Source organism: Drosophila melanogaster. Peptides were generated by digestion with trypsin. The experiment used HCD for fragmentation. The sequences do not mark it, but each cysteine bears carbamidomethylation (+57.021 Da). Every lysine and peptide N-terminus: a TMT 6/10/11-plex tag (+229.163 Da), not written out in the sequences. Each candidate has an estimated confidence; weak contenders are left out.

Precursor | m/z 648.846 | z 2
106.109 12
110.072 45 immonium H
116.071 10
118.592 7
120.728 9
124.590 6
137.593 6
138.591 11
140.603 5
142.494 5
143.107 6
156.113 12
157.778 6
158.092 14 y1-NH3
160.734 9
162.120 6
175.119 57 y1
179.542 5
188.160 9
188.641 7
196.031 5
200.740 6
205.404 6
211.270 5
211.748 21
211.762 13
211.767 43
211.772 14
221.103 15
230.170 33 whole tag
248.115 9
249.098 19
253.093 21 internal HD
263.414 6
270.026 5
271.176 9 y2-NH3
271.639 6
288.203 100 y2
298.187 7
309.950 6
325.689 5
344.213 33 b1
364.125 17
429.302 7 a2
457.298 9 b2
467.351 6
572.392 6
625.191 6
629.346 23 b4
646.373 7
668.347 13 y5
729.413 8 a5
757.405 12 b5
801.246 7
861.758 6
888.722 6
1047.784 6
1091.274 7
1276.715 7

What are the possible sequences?
1. NLGDQHDIR [near certain]

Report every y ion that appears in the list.
y1, y2 and y5.

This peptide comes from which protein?
Splicing factor 3B subunit 3 (Sf3b3, Q9W0M7), residues 260 to 268.

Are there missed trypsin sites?
No missed sites.

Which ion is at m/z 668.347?
At m/z 668.347 the ion is y5, which denotes the last 5 residues (QHDIR), charge 1+.